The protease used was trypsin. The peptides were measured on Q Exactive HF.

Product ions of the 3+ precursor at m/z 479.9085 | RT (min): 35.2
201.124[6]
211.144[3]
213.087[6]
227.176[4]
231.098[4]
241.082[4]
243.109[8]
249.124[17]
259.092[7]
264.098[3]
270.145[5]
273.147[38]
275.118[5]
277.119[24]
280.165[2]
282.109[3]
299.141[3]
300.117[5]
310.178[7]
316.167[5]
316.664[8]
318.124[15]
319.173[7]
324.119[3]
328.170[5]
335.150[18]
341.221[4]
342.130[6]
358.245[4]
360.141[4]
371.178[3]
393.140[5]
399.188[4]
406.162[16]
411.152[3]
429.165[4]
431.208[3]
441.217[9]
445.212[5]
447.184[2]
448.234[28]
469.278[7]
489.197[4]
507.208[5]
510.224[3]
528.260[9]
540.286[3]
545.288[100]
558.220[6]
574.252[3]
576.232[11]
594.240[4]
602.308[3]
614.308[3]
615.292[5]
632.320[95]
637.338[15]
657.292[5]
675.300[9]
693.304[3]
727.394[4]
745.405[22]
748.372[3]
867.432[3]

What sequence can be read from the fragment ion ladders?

Taking the precursor at m/z 479.9085 with its charge of 3+, we get a neutral mass of 1436.704 Da.

The y series goes from the C-terminus, and its starting value is water plus a proton (19.018):
y2 335.150: +316.132 = tentatively C(+57.02) + R, order unknown
y3 448.234: +113.084 = L/I
y4 545.288: +97.054 = P
y5 632.320: +87.032 = S
y6 745.405: +113.085 = L/I
Final y -> MH+: 692.31 = a stretch of undetermined residues

In the b series, reading runs from the N-terminus and begins at a proton (1.007):
b2 277.119: +276.112 = tentatively E + F, order unknown
b3 406.162: +129.043 = E
b4 507.208: +101.046 = T
b5 594.240: +87.032 = S
b6 693.304: +99.064 = V

The steps fix [276.112]ETSVLSPL[316.132], where a mass stands for residues that they leave open. I and L are not distinguished.

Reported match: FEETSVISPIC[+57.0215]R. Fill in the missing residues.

Gap 276.112 -> FE (276.111)
Gap 316.132 -> C[+57.0215]R (316.132)
Its calculated mass is 1436.697 Da, and the precursor gives 1436.704.

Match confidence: 0.99
Assigned peaks: 335.150 y2 | 448.234 y3 | 545.288 y4 | 273.147 y4++ | 632.320 y5 | 316.664 y5++ | 745.405 y6 | 277.119 b2 | 406.162 b3 | 507.208 b4 | 594.240 b5 | 693.304 b6 | 318.124 y2-NH3 | 431.208 y3-NH3 | 528.260 y4-NH3 | 614.308 y5-H2O | 615.292 y5-NH3 | 727.394 y6-H2O | 489.197 b4-H2O | 576.232 b5-H2O | 675.300 b6-H2O | 249.124 a2 | 201.124 int. IS | 211.144 int. PI | 213.087 int. ET-H2O | 231.098 int. ET | 241.082 int. EE-H2O | 259.092 int. EE | 342.130 int. EET-H2O | 360.141 int. EET | 371.178 int. PIC[+57.0215]